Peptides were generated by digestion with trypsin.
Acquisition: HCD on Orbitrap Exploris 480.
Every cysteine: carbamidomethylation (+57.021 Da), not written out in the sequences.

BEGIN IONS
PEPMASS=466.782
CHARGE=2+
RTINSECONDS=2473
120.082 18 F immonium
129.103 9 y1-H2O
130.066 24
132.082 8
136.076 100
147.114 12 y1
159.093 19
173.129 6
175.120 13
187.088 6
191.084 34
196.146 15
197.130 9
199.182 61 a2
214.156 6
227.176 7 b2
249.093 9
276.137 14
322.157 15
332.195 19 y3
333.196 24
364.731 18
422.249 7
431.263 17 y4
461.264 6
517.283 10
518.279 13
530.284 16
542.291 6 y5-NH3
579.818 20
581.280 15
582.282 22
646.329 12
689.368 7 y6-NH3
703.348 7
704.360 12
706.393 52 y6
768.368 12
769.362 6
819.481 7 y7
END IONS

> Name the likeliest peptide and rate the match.
IIFQVGQK
Match confidence: firm, 99%

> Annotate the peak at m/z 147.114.
m/z 147.114 is due to y1, that is, the last residue (K), charge 1+.